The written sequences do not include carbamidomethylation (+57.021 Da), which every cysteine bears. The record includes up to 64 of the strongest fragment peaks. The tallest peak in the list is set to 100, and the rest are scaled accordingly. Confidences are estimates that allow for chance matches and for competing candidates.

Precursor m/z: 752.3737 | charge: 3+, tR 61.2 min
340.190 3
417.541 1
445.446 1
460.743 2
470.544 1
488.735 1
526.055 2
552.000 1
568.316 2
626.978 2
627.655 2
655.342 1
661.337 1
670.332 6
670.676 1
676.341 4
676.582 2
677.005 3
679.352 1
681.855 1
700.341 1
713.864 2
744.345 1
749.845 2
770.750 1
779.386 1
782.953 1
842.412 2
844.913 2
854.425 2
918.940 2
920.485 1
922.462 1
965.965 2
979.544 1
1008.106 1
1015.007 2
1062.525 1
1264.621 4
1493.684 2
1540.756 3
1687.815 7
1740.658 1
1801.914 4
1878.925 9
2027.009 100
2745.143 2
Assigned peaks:
- 340.190: int IPE
- 460.743: y7++
- 670.332: y5
- 676.341: y16+++
- 713.864: y11++
- 920.485: y7
- 1540.756: y12
- 1687.815: y13
- 2027.009: y16
Best hit: DIPELFNYETILHNSFFR, 0.90
Intensity explained: 64%
Bond coverage: 6 of 17
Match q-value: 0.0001
Protein: WGR domain-containing protein, predicted DNA-binding domain in MolR (SAMN05444388_102266, A0A1M5IV17)
Residues: 278-295
Order not fixed by the main ion series: D1-I2, P3-L5, Y8-I11, L12-H13, N14-R18

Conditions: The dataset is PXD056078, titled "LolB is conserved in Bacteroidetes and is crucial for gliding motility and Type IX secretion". Sample origin: Flavobacterium johnsoniae. Digestion protease: trypsin. Acquisition was done on timsTOF Pro.